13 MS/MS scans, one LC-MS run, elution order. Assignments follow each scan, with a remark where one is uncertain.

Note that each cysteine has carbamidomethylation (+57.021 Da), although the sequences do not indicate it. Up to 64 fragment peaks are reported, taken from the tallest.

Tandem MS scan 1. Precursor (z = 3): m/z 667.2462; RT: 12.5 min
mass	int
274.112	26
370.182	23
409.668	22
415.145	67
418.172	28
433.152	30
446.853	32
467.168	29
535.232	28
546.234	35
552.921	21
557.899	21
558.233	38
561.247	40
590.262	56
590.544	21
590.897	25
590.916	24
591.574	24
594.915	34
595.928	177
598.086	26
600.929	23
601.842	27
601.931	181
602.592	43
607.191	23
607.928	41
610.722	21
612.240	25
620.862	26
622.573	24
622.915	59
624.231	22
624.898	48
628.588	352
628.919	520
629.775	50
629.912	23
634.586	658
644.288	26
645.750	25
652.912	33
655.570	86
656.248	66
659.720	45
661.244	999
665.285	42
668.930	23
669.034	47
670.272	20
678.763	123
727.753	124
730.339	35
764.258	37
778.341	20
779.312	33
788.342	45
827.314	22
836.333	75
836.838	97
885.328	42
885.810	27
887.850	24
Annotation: 467.168 = y7^2; 727.753 = y11^2; 885.328 = y14^2 +DSI; 624.231 = y15^3 +T; 433.152 = b4; 546.234 = b5 +I; 418.172 = y7-H3PO4^2; 607.191 = y9-NH3^2; 678.763 = y11-H3PO4^2; 836.333 = y14-H3PO4^2; 415.145 = b4-H2O; 665.285 = b6-H2O; 612.240 = b11-H3PO4^2; 764.258 = b13-H3PO4^2; 634.586 = prec-H3PO4^3; 661.244 = prec-H2O^3; 836.838 = y14-H3PO4^2 iso1
Possible identities:
1. ETDSIHSCHS(ph)SHS(ph)LSR [unlikely]
2. ETDSIHSCHSS(ph)HS(ph)LSR [unlikely]
3. ETDSIHSCHSS(ph)HSLS(ph)R [unlikely]
4. ETDSIHSCHS(ph)SHSLS(ph)R [unlikely]
Too few site-determining ions to place the modification firmly.
Observed mass: 1998.717 Da

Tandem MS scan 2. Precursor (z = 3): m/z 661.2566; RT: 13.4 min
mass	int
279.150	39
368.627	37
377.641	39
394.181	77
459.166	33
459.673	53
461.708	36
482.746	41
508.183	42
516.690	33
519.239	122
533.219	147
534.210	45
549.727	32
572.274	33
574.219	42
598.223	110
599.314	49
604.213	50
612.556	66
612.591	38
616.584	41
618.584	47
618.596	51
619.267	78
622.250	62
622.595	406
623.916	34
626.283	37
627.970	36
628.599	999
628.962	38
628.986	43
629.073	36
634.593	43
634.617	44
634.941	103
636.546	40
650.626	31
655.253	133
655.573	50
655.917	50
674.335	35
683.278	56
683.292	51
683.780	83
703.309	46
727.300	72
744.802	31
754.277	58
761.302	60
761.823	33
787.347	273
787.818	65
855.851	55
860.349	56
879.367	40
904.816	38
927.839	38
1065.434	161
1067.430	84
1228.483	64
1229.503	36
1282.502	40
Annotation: 754.277 = y6; 377.641 = y6^2; 459.166 = y7^2 +Y; 516.690 = y8^2 +D; 598.223 = y9^2 +Y; 787.347 = b6; 394.181 = b6^2; 1065.434 = b8 +YD; 533.219 = b8^2; 1228.483 = b9 +Y; 683.278 = b10^2 +H; 519.239 = y5-H3PO4; 508.183 = y8-NH3^2; 904.816 = y14-NH3^2; 761.302 = b12-H3PO4^2; 628.599 = prec-H3PO4^3; 655.253 = prec-H2O^3; 683.780 = b10^2 iso1
Possible identities:
1. RHQYSDYDYHSS(ph)SEK [possible]
2. RHQYSDYDYHS(ph)SSEK [unlikely]
3. RHQYSDYDYHSSS(ph)EK [unlikely]
Too few site-determining ions to place the modification firmly.
Protein match: Tight junction protein 2 (TJP2, Q9UDY2); Observed mass: 1980.748 Da

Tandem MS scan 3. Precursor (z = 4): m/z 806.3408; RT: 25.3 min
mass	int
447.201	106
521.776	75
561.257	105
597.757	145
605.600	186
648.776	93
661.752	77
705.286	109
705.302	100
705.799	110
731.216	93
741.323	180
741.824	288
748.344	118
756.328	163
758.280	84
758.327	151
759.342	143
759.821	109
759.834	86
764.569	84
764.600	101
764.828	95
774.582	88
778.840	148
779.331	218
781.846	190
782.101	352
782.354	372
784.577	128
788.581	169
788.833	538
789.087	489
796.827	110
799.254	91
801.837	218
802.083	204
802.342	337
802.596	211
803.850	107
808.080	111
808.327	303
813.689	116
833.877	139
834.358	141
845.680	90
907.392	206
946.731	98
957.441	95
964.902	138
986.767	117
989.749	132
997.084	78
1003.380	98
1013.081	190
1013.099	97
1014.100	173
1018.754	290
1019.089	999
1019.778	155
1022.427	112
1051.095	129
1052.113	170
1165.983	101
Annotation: 561.257 = y4; 521.776 = y8^2; 741.323 = y12^2; 833.877 = y14^2 +GQ; 907.392 = y15^2 +F; 964.902 = y16^2 +D; 758.327 = y19^3 +DQT; 946.731 = y24^3; 989.749 = y25^3 +E; 1018.754 = y26^3 +S; 1051.095 = y27^3 +P; 788.581 = y27^4; 756.328 = b7; 447.201 = b8^2 +H; 705.302 = b13^2; 778.840 = b14^2 +F; 796.827 = y13-NH3^2; 781.846 = prec-H3PO4^4; 801.837 = prec-H2O^4; 802.083 = prec-NH3^4; 705.799 = b13^2 iso1; 741.824 = y12^2 iso1; 782.101 = prec-H3PO4^4 iso1; 782.354 = prec-H3PO4^4 iso2; 788.833 = y27^4 iso1; 789.087 = y27^4 iso2; 1019.089 = y26^3 iso1
Possible identities:
1. APSEEELHGDQTDFGQGSQS(ph)PQKQEEQR [likely]
2. APSEEELHGDQTDFGQGS(ph)QSPQKQEEQR [unlikely]
Too few site-determining ions to place the modification firmly.
Protein match: Protein phosphatase Slingshot homolog 3 (SSH3, Q8TE77); Observed mass: 3221.334 Da

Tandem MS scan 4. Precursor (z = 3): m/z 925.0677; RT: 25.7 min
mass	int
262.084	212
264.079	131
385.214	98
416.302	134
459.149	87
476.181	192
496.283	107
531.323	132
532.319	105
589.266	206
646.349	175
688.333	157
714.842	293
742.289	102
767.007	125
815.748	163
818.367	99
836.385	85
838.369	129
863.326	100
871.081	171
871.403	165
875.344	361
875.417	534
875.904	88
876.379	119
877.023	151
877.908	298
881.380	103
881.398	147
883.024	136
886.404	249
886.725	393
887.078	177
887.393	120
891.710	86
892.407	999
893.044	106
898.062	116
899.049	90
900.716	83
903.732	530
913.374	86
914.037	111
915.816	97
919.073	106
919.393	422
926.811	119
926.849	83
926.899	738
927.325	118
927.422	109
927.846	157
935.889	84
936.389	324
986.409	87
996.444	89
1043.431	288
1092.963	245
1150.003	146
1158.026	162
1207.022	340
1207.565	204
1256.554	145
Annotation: 416.302 = y3 +RLK; 531.323 = y4 +D; 646.349 = y5 +D; 742.289 = y12^2; 935.889 = y15^2 +HHL; 986.409 = y16^2 +T; 1043.431 = y17^2 +N; 1092.963 = y18^2 +V; 1207.022 = y20^2 +DL; 1256.554 = y21^2 +V; 262.084 = b2 +NM(ox); 476.181 = b4 +VD; 589.266 = b5 +L; 688.333 = b6 +V; 818.367 = y14-H3PO4^2; 1158.026 = y20-H3PO4^2; 1207.565 = y21-H3PO4^2; 459.149 = b4-NH3; 886.404 = b8-NH3; 892.407 = prec-H3PO4^3; 903.732 = prec-CH4SO^3; 919.073 = prec-H2O^3; 919.393 = prec-NH3^3
Possible identities:
1. NM(ox)VDLVNTHHLHS(ph)SSDDEDDRLK [possible]
2. NM(ox)VDLVNTHHLHSSS(ph)DDEDDRLK [unlikely]
3. NM(ox)VDLVNTHHLHSS(ph)SDDEDDRLK [unlikely]
Too few site-determining ions to place the modification firmly.
Protein match: Serine/threonine-protein phosphatase 6 regulatory subunit 1 (PPP6R1, Q9UPN7); Observed mass: 2772.181 Da

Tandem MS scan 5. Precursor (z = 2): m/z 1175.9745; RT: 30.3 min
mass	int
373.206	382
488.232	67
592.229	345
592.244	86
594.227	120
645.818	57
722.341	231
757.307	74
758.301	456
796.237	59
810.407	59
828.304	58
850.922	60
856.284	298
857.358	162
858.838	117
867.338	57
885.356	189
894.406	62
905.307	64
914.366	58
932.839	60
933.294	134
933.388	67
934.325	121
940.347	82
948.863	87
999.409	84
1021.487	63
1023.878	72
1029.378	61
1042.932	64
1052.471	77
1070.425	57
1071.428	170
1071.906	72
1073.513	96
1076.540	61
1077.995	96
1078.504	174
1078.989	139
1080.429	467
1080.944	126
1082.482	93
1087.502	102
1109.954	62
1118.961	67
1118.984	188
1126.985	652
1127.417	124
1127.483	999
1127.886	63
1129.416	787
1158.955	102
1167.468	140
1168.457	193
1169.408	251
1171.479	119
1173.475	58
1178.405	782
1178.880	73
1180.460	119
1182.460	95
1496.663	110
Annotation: 592.229 = y4; 856.284 = y6 +PS(ph); 1180.460 = y9 +PQV; 1118.961 = y19^2; 757.307 = b6; 885.356 = b7 +Q; 999.409 = b9 +GG; 1070.425 = b10 +A; 1171.479 = b11 +T; 758.301 = y6-H3PO4; 1082.482 = y9-H3PO4; 1496.663 = y14-H3PO4; 1109.954 = y19-H2O^2; 867.338 = b7-H2O; 1073.513 = b11-H3PO4; 1080.429 = b19-NH3^2; 857.358 = a7; 1126.985 = prec-H3PO4^2; 1167.468 = prec-NH3^2; 1127.483 = prec-H3PO4^2 iso1
Possible identities:
1. NHLS(ph)PQQGGATPQVPS(ph)PCCR [probable]
PTMs: phosphorylation on S4 and phosphorylation on S16; Error: -1.7 ppm; Intensity explained: 44%; Bond coverage: 8 of 19; Protein match: Sentrin-specific protease 3 (SENP3, Q9H4L4); Observed mass: 2349.934 Da; Residues the ladder does not order: H2-Q6, P12-V14, P15-S16, P17-R20

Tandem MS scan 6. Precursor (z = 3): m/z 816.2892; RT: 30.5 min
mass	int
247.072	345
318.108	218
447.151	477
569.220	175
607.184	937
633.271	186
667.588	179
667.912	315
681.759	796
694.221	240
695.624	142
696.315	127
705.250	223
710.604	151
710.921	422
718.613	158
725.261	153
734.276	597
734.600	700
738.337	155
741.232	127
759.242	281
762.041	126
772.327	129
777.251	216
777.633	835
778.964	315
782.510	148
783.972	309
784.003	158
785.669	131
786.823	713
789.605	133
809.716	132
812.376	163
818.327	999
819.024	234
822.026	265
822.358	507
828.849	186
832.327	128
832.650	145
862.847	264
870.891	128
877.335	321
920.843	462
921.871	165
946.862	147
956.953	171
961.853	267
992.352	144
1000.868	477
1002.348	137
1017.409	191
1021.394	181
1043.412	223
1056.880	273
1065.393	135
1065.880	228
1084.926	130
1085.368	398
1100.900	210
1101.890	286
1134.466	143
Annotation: 1021.394 = y8; 681.759 = y11^2 +PED; 786.823 = y13^2 +PL; 877.335 = y14^2 +T(ph); 920.843 = y15^2 +S; 1000.868 = y16^2 +C; 1065.393 = y17^2 +E; 1100.900 = y18^2 +A; 734.276 = y18^3; 247.072 = b2 +DM; 318.108 = b3 +A; 447.151 = b4 +E; 607.184 = b5 +C; 694.221 = b6 +S; 1085.368 = b9 +T(ph)PL; 992.352 = y16-NH3^2; 1056.880 = y17-NH3^2; 777.251 = b7-H3PO4
Possible identities:
1. DMAECST(ph)PLPEDCSPTHS(ph)PR [possible]
2. DMAECST(ph)PLPEDCS(ph)PTHSPR [possible]
3. DMAECST(ph)PLPEDCSPT(ph)HSPR [unlikely]
Too few site-determining ions to place the modification firmly.
Protein match: A-kinase anchor protein 13 (AKAP13, Q12802); Observed mass: 2445.846 Da

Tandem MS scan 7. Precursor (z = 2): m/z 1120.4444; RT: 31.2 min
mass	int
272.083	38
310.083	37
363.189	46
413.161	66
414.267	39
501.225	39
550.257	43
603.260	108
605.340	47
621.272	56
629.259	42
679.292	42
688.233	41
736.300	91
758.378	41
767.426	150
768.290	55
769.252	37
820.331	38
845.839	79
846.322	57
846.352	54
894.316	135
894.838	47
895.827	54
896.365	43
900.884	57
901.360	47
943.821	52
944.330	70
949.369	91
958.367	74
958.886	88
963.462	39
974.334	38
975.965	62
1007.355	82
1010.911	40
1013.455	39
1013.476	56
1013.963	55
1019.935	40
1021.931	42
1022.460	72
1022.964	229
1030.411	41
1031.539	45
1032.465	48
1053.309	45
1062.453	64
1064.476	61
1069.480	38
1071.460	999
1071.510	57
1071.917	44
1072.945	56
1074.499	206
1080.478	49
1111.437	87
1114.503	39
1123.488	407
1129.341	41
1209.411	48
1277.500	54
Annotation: 363.189 = y3 +DTK; 621.272 = y5 +EE; 736.300 = y6 +D; 1209.411 = y9 +EYT(ph); 1007.355 = y16^2; 767.426 = b7; 603.260 = y5-H2O; 894.316 = y15-H3PO4^2; 958.367 = y16-H3PO4^2; 1013.476 = b9-H2O; 1071.460 = prec-H3PO4^2; 1111.437 = prec-H2O^2
Possible identities:
1. LLKPGEEPS(ph)EYT(ph)DEEDTK [possible]
2. LLKPGEEPS(ph)EY(ph)TDEEDTK [unlikely]
Too few site-determining ions to place the modification firmly.
Protein match: Membrane-associated progesterone receptor component 2 (PGRMC2, O15173); Observed mass: 2238.874 Da

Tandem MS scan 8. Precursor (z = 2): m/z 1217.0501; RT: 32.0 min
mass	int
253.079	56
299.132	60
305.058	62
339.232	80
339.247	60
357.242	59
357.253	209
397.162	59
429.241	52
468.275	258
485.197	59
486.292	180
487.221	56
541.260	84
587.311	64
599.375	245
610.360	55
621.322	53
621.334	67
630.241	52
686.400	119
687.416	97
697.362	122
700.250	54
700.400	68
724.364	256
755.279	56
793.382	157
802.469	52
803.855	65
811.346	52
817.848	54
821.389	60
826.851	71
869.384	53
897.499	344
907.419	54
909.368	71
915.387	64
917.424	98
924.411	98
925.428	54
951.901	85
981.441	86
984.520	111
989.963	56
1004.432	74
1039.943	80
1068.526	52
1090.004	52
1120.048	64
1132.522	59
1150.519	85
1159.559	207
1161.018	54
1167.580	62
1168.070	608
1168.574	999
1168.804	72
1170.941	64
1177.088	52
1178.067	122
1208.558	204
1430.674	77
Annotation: 357.253 = y3 +PLK; 486.292 = y4 +E; 599.375 = y5 +L; 686.400 = y6 +S; 897.499 = y8 +PN; 984.520 = y9 +S; 587.311 = b5; 724.364 = b6 +H; 1004.432 = b8 +S(ph)L; 468.275 = y4-H2O; 1167.580 = y11-H2O; 1168.574 = y11-NH3; 915.387 = y16-NH3^2; 793.382 = b7-H3PO4; 1150.519 = b10-H3PO4; 909.368 = b16-NH3^2; 925.428 = b17-H3PO4^2; 989.963 = b18-H3PO4^2; 1168.070 = prec-H3PO4^2; 1208.558 = prec-NH3^2; 299.132 = int(SPN); 541.260 = int(PNSLE)
Possible identities:
1. ISEKEHS(ph)LEDNSSPNSLEPLK [possible]
2. ISEKEHSLEDNSS(ph)PNSLEPLK [unlikely]
3. ISEKEHSLEDNS(ph)SPNSLEPLK [unlikely]
Too few site-determining ions to place the modification firmly.
Protein match: Synaptotagmin-like protein 2 (SYTL2, Q9HCH5); Observed mass: 2432.086 Da

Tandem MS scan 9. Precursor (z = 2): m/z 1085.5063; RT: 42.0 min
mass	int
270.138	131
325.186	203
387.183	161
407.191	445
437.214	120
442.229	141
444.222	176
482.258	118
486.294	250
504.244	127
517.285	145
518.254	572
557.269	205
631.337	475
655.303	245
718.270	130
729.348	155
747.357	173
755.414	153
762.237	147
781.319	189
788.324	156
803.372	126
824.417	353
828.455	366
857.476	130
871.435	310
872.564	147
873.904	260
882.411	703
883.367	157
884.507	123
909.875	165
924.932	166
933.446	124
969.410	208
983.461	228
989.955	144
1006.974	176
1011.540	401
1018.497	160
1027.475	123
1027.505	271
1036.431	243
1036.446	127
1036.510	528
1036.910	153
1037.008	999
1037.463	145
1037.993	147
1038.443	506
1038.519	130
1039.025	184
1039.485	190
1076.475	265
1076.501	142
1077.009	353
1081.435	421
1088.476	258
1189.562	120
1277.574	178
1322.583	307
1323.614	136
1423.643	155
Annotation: 518.254 = y5; 631.337 = y6 +L; 1011.540 = y10; 1322.583 = y13 +GSS(ph); 1423.643 = y14 +T; 882.411 = y18^2; 407.191 = b4; 504.244 = b5 +P; 747.357 = b8 +ATA; 873.904 = y18-NH3^2; 557.269 = b6-H2O; 729.348 = b8-H2O; 1036.510 = prec-H3PO4^2; 1076.501 = prec-H2O^2; 442.229 = int(PATAT); 1037.008 = prec-H3PO4^2 iso1; 1077.009 = prec-H2O^2 iso1
Possible identities:
1. SAFTPATATGSS(ph)PSPVLGQGEK [likely]
2. SAFTPATATGS(ph)SPSPVLGQGEK [unlikely]
Too few site-determining ions to place the modification firmly.
Protein match: Intersectin-1 (ITSN1, Q15811); Observed mass: 2168.998 Da

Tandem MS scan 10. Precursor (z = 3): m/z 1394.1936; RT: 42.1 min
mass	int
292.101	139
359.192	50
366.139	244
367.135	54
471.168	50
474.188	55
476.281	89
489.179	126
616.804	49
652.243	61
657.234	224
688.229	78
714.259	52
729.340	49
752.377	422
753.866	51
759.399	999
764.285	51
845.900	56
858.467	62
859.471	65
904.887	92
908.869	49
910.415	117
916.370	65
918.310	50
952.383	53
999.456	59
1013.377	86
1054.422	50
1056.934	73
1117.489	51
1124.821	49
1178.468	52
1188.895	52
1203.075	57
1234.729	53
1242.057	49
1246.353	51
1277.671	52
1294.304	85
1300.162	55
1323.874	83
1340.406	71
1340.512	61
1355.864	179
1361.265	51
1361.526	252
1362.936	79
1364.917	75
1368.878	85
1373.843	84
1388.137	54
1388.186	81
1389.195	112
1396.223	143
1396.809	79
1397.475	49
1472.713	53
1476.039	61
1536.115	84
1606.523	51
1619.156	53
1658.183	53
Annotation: 476.281 = y4; 759.399 = y7 +PGE; 858.467 = y8 +V; 752.377 = y14^2; 489.179 = b4; 652.243 = b5 +Y; 471.168 = b4-H2O; 1013.377 = b8-H3PO4; 1361.526 = prec-H3PO4^3; 1388.186 = prec-H2O^3; 859.471 = y8 iso1
Possible identities:
1. EETEYEYS(ph)GSEEEDDS(ph)HGEEGEPSSIM(ox)NVPGESTLR [unlikely]
2. EETEYEYS(ph)GS(ph)EEEDDSHGEEGEPSSIM(ox)NVPGESTLR [unlikely]
3. EETEYEYSGS(ph)EEEDDS(ph)HGEEGEPSSIM(ox)NVPGESTLR [unlikely]
Too few site-determining ions to place the modification firmly.
Observed mass: 4179.559 Da

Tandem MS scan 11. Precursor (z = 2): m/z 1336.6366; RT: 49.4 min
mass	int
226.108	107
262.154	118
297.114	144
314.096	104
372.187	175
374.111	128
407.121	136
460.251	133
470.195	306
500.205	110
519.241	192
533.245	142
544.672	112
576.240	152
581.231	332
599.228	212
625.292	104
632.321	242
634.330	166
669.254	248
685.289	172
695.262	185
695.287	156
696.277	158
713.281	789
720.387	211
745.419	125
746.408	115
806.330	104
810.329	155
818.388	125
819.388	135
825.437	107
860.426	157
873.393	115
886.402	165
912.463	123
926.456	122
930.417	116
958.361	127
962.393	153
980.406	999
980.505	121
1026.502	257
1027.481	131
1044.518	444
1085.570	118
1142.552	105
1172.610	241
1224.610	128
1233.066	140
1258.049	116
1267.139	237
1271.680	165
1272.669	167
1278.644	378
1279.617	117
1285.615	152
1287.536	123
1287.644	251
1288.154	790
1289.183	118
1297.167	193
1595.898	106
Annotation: 519.241 = y4; 632.321 = y5 +L; 745.419 = y6 +L; 860.426 = y7 +D; 1044.518 = y9 +PS; 1172.610 = y10 +K; 1271.680 = y11 +V; 980.505 = y17^2; 713.281 = b7; 810.329 = b8 +P; 372.187 = y3-H2O; 1026.502 = y9-H2O; 1027.481 = y9-NH3; 581.231 = b6-H2O; 695.262 = b7-H2O; 980.406 = b10-H3PO4; 685.289 = a7; 1287.644 = prec-H3PO4^2; 576.240 = int(PTS(ph)PL)
Possible identities:
1. TGSDHTNPTS(ph)PLLVKPSDLLEENK [likely]
2. TGSDHTNPT(ph)SPLLVKPSDLLEENK [unlikely]
Too few site-determining ions to place the modification firmly.
Protein match: RalBP1-associated Eps domain-containing protein 1 (REPS1, Q96D71); Observed mass: 2671.259 Da

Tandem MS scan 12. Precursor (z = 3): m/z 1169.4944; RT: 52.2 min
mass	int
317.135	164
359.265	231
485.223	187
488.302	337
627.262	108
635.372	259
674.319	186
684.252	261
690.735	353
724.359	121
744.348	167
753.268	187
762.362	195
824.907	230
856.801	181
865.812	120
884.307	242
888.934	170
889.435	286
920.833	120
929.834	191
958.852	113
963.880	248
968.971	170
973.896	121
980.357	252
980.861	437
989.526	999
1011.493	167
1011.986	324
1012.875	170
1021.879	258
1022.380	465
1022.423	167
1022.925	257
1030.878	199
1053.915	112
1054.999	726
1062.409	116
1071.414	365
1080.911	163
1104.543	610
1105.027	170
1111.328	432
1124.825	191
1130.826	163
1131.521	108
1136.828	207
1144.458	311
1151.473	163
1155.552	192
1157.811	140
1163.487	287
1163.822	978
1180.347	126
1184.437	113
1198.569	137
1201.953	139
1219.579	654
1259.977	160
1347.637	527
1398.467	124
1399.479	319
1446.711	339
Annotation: 359.265 = y3 +VIK; 488.302 = y4 +E; 635.372 = y5 +F; 989.526 = y8 +PEQ; 1104.543 = y9 +D; 1219.579 = y10 +D; 1347.637 = y11 +Q; 674.319 = y11^2; 1446.711 = y12 +V; 824.907 = y14^2 +TT; 888.934 = y15^2 +Q; 1011.493 = y18^2 +SGT; 1054.999 = y19^2 +S; 1198.569 = y22^2 +STV; 317.135 = b2 +RC; 684.252 = b5 +S(ph)VT; 1111.328 = b8 +S(ph)ME; 1398.467 = b11 +STV; 865.812 = b15^2; 929.834 = b16^2 +Q; 980.357 = b17^2 +T; 1030.878 = b18^2 +T; 1144.458 = b20^2 +VQ; 1201.953 = b21^2 +D; 485.223 = b4-H3PO4; 753.268 = b6-H3PO4; 884.307 = b7-H3PO4; 1180.347 = b9-H2O; 690.735 = b11-H2O^2; 856.801 = b15-H2O^2; 920.833 = b16-H2O^2; 1021.879 = b18-H2O^2; 1022.380 = b18-NH3^2; 1071.414 = b19-H2O^2; 1136.828 = prec-H3PO4^3; 1163.487 = prec-H2O^3; 1163.822 = prec-NH3^3; 889.435 = y15^2 iso1; 980.861 = b17^2 iso1
Possible identities:
1. RCS(ph)VTS(ph)MESTVSSGTQTTVQDDPEQFEVIK [likely]
2. RCS(ph)VT(ph)SMESTVSSGTQTTVQDDPEQFEVIK [unlikely]
3. RCSVT(ph)S(ph)MESTVSSGTQTTVQDDPEQFEVIK [unlikely]
Too few site-determining ions to place the modification firmly.
Protein match: Brefeldin A-inhibited guanine nucleotide-exchange protein 2 (ARFGEF2, Q9Y6D5); Observed mass: 3505.461 Da

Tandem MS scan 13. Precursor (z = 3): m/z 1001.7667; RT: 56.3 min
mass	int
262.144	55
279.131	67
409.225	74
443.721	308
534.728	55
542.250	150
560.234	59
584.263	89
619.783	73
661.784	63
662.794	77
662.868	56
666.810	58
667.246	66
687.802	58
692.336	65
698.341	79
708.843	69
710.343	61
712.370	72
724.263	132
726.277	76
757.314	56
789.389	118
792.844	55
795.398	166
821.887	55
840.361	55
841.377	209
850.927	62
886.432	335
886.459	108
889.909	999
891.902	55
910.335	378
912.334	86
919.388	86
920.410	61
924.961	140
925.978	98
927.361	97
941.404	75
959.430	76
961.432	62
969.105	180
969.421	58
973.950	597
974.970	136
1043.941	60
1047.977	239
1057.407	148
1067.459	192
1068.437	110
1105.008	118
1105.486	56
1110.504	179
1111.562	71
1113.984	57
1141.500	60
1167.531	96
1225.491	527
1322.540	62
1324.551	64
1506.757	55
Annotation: 409.225 = y3 +FSR; 692.336 = y6 +PDA; 789.389 = y7 +P; 886.432 = y8 +P; 443.721 = y8^2; 1067.459 = y9 +T(ph); 662.794 = y12^2 +SAV; 792.844 = y14^2 +PY; 841.377 = y15^2 +P; 889.909 = y16^2 +P; 973.950 = y18^2 +PA; 1105.008 = y20^2 +DF; 724.263 = b6; 910.335 = b8 +AD; 1057.407 = b9 +F; 1225.491 = b11 +PA; 1322.540 = b12 +P; 924.961 = y18-H3PO4^2; 959.430 = b9-H3PO4; 969.105 = prec-H3PO4^3
Possible identities:
1. NMTS(ph)PIADFPAPPPYSAVT(ph)PPPDAFSR [probable]
2. NMT(ph)SPIADFPAPPPYSAVT(ph)PPPDAFSR [unlikely]
Too few site-determining ions to place the modification firmly.
PTMs: phosphorylation on S4 and phosphorylation on T19; Error: -6.0 ppm; Intensity explained: 57%; Bond coverage: 13 of 26; Protein match: Synaptopodin-2 (SYNPO2, Q9UMS6); Observed mass: 3002.278 Da; Residues the ladder does not order: N1-I6, P10-A11, P14-Y15, S16-V18, P22-A24, F25-R27

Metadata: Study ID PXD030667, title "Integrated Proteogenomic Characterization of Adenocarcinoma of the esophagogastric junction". Sample organism: Homo sapiens. Protease for the digest: trypsin. The experiment used autoflex as its mass spectrometer.